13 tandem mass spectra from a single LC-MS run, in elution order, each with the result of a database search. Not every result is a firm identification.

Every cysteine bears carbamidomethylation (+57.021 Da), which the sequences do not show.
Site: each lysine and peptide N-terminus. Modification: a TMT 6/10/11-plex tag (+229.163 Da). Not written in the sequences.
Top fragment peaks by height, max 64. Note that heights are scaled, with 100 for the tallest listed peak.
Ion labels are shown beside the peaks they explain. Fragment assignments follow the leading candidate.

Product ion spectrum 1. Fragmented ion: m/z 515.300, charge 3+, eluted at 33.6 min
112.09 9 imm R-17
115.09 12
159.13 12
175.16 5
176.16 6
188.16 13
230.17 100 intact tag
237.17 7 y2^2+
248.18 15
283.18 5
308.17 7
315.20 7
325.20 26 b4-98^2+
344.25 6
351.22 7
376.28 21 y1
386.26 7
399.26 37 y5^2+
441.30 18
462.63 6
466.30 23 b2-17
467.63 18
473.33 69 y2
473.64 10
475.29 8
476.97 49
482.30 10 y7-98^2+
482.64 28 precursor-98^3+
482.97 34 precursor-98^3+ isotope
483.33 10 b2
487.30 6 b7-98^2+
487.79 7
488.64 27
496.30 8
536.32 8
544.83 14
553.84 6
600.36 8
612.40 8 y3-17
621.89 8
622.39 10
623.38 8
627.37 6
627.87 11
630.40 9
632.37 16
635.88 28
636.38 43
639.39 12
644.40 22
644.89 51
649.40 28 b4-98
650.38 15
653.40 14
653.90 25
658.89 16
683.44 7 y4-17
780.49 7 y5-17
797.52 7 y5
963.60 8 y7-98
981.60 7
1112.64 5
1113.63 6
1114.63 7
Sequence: PRPS(+79.97)PARPK, confident
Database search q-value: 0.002

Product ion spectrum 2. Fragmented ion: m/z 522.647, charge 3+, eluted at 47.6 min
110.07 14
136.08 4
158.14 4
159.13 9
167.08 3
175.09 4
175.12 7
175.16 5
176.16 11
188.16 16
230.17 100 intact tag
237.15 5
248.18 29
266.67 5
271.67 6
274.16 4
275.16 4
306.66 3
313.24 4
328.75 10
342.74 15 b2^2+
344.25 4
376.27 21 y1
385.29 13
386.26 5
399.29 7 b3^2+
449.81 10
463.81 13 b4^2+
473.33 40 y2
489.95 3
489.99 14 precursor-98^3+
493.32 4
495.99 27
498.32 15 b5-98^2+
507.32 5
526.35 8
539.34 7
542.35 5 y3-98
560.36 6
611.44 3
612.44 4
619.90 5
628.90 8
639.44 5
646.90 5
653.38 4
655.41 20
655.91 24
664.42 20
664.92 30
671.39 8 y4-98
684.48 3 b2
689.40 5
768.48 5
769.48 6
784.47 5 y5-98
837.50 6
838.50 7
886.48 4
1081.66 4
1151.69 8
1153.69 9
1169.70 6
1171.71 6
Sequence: PKIES(+79.97)PK, confident
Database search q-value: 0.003

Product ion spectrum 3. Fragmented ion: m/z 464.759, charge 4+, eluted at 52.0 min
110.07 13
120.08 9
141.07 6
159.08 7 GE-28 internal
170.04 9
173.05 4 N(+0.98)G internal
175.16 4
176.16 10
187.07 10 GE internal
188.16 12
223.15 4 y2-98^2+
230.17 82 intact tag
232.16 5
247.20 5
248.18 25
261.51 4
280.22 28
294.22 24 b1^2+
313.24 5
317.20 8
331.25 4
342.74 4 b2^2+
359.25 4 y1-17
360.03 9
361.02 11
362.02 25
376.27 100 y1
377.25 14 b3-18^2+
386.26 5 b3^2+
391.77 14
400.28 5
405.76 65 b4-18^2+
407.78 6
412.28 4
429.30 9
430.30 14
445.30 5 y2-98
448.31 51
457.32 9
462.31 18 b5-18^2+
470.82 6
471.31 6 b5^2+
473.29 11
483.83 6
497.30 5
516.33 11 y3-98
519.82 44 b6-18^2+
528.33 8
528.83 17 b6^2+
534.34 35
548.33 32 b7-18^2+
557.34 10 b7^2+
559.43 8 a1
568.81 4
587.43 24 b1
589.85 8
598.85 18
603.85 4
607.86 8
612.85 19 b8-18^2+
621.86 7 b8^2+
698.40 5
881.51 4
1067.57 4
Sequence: KPSGLN(+0.98)GEAS(+79.97)K, probable

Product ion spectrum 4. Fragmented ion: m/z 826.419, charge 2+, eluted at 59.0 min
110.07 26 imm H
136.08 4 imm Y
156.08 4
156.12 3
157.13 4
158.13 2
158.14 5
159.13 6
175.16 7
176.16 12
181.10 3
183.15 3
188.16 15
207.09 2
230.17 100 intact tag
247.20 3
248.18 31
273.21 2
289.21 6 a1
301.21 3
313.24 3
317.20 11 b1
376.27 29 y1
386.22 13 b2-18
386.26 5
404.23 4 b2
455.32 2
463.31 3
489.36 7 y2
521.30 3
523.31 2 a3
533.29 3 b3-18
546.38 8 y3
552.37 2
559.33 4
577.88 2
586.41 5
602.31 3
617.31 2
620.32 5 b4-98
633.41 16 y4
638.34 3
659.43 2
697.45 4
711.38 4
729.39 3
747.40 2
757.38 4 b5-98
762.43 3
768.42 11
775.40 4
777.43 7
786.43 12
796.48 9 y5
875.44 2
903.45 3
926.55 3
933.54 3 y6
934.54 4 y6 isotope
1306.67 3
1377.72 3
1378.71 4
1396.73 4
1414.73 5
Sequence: SSFS(+79.97)HYSGLK via the M+1 peak, probable or SS(+79.97)FSHYSGLK via the M+1 peak, unlikely
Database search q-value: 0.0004

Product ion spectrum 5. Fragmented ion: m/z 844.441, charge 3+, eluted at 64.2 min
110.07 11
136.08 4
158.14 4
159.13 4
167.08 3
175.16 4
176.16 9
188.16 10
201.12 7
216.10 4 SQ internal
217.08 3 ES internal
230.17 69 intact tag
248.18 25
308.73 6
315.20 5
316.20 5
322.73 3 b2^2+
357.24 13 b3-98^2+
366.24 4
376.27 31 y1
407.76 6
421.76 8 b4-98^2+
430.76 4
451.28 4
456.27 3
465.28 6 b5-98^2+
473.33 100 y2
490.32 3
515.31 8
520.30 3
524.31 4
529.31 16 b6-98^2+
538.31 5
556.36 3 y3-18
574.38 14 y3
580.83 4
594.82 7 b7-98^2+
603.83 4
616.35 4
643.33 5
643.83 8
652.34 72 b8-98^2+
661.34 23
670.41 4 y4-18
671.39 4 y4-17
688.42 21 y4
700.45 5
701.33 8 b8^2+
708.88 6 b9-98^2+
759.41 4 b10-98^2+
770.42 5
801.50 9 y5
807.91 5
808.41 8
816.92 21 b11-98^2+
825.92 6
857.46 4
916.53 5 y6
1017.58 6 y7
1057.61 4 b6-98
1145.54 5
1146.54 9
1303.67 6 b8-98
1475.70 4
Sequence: GKS(+79.97)ESQMDITDINTPK, likely or GKSES(+79.97)QMDITDINTPK, unlikely

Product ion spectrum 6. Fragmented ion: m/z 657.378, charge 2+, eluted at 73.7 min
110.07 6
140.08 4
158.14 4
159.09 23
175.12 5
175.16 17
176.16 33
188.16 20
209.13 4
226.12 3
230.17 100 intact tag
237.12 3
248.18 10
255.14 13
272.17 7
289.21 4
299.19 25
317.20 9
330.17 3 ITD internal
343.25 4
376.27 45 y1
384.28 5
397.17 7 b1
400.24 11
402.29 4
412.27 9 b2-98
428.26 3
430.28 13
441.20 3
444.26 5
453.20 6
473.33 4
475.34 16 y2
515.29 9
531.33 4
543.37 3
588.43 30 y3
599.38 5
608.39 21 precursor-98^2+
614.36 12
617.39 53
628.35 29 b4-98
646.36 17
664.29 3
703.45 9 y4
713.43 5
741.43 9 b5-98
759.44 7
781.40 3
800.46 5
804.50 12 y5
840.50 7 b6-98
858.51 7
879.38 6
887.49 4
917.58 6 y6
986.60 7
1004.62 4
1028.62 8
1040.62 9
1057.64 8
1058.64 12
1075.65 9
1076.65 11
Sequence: S(+79.97)ITDLVK, likely or S(+79.97)LTDLVK, unlikely

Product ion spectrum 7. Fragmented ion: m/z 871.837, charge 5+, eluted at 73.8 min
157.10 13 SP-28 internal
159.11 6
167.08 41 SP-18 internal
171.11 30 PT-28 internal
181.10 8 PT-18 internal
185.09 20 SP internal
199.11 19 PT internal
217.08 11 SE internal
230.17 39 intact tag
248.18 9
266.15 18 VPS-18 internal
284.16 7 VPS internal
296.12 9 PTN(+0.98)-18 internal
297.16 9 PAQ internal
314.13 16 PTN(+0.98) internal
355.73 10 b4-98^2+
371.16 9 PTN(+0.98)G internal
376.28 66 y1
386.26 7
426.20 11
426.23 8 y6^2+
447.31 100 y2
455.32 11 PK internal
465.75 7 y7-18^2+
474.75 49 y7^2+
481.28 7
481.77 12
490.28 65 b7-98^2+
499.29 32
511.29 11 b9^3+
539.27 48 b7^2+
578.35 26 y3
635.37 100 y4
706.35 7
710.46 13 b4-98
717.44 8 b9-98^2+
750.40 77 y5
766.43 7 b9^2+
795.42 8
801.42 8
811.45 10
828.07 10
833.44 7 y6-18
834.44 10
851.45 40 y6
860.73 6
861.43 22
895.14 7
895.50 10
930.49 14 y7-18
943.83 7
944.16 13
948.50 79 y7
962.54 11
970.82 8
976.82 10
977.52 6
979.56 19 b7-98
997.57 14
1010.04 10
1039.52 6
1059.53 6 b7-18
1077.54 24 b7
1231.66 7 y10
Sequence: RRVS(+79.97)GPDPKPGS(+79.97)NCSPAQSVLSEVPSVPTN(+0.98)GMAK, probable

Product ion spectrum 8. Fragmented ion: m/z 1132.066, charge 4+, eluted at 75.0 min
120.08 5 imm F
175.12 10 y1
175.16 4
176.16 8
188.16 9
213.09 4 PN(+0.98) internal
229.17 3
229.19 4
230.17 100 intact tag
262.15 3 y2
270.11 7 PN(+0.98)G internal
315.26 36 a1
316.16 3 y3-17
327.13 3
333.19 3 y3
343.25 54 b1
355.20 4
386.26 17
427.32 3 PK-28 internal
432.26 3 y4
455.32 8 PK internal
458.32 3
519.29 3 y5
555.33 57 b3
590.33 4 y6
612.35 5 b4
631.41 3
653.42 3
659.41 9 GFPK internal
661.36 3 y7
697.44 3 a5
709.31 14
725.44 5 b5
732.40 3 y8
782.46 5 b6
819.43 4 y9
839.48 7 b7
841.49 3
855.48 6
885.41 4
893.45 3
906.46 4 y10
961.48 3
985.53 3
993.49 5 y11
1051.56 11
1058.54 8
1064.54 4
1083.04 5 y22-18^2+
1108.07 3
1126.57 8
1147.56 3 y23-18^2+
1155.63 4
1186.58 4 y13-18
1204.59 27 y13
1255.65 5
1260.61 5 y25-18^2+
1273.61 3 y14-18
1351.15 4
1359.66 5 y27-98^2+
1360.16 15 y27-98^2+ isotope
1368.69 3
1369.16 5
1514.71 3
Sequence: LPN(+0.98)GLGGPNGFPKPT(+79.97)PEEGPPELNRQSPNSSSAAASVASR via the M+1 peak, probable

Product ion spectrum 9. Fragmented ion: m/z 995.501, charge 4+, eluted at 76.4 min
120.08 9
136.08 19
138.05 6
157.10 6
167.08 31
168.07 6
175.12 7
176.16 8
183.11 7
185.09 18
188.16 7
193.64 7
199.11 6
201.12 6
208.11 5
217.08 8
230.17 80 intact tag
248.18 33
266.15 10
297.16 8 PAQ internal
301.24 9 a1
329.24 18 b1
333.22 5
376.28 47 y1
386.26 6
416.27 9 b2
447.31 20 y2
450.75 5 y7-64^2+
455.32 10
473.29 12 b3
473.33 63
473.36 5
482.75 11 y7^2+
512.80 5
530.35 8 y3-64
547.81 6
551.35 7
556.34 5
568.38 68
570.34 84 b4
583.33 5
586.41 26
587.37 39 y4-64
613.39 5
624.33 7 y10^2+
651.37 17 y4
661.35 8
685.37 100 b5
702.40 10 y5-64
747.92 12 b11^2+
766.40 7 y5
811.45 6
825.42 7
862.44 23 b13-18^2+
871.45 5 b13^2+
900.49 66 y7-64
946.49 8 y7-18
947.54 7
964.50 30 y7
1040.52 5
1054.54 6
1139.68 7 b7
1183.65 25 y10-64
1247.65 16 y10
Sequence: VSGPDPKPGSNCSPAQSVLS(+79.97)EVPSVPTN(+0.98)GM(+15.99)AK, probable

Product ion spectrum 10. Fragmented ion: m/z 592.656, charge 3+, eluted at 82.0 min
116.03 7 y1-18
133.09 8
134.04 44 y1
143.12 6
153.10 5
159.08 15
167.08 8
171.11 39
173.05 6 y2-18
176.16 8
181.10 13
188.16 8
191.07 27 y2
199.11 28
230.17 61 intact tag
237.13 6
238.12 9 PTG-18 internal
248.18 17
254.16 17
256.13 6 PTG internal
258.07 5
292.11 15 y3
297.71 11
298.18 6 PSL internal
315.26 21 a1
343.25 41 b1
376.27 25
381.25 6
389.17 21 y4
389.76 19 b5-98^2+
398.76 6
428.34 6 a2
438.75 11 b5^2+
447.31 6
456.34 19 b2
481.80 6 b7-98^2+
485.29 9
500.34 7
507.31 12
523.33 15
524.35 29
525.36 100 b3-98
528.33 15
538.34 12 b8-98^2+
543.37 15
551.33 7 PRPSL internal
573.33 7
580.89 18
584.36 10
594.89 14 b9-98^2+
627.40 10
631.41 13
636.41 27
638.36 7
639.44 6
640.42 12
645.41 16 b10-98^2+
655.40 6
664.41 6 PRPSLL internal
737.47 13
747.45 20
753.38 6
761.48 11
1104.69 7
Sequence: LLS(+79.97)PRPSLLTPTGD, likely or LLSPRPS(+79.97)LLTPTGD, unlikely

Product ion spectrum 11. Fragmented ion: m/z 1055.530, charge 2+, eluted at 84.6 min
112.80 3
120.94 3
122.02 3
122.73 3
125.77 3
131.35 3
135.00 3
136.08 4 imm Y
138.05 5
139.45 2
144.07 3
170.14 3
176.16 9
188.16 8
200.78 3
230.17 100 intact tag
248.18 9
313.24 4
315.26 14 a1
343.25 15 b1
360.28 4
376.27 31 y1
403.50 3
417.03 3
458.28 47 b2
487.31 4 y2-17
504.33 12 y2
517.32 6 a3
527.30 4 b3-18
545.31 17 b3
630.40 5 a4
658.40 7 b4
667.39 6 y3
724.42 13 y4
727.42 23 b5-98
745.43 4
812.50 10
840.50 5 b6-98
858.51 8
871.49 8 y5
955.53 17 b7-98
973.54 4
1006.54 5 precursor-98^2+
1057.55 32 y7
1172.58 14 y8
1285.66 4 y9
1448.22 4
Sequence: IDSLS(+79.97)LN(+0.98)GEFGYQK, probable

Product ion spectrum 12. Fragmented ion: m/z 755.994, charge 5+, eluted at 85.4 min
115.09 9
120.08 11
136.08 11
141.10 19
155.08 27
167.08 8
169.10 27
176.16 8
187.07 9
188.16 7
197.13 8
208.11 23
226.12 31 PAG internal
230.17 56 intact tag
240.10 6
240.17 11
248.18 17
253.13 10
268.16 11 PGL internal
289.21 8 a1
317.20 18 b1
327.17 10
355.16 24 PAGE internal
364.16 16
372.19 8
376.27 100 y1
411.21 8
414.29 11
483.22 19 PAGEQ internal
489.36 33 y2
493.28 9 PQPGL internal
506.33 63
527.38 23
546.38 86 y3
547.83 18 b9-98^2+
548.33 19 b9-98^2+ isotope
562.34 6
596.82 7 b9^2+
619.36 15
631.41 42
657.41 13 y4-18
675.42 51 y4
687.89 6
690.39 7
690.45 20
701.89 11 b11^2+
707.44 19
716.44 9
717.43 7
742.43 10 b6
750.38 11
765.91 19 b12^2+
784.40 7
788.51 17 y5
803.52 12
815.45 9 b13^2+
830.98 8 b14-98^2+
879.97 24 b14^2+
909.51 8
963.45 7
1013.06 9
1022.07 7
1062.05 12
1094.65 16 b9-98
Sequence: SPSAGILRT(+79.97)PIQVESS(+79.97)PQPGLPAGEQLEGLK via the M+1 peak, possible or SPSAGILRT(+79.97)PIQVES(+79.97)SPQPGLPAGEQLEGLK via the M+1 peak, unlikely or SPS(+79.97)AGILRTPIQVESS(+79.97)PQPGLPAGEQLEGLK via the M+1 peak, unlikely

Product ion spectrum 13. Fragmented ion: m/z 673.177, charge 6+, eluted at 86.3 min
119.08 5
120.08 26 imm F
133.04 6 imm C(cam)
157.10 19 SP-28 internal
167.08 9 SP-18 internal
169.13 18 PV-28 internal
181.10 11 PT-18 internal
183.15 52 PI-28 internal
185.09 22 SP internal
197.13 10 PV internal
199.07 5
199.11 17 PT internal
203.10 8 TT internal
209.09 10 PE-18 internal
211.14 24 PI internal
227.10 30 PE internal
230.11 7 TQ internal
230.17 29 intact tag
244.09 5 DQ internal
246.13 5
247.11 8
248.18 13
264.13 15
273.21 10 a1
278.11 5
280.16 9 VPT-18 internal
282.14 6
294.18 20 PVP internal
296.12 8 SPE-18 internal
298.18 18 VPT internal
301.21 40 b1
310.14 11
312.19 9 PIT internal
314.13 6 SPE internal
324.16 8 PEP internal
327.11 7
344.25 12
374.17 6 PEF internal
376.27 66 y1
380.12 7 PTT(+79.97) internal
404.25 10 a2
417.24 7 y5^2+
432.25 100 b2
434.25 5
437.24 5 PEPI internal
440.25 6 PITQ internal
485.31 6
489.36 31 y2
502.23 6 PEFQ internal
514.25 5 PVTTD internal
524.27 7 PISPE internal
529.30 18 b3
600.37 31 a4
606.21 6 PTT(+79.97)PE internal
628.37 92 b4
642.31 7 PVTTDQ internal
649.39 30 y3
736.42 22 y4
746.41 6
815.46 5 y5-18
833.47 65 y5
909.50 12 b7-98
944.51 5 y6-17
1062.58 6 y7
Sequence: AMPVPTT(+79.97)PEFQSPVTTDQPISPEPITQPSCIK via the M+2 peak, possible or AMPVPT(+79.97)TPEFQSPVTTDQPISPEPITQPSCIK via the M+2 peak, unlikely or AMPVPTTPEFQS(+79.97)PVTTDQPISPEPITQPSCIK via the M+2 peak, unlikely or AMPVPTTPEFQSPVTTDQPIS(+79.97)PEPITQPSCIK via the M+2 peak, unlikely

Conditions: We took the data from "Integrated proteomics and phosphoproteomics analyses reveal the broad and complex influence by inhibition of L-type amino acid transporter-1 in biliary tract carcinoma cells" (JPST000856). The sample analysed here came from Homo sapiens. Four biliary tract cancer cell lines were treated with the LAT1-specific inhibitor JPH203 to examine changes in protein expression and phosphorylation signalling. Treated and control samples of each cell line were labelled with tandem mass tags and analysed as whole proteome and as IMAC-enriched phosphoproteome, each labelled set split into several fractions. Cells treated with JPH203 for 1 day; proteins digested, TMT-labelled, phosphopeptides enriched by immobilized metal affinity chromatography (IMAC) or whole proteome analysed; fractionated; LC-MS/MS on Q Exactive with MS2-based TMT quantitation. The sample: strain: KKU-213; material: biliary tract cancer cells; extract: IMAC phosphopeptide enrichment. Proteins were proteolysed with trypsin. The data come from Q Exactive.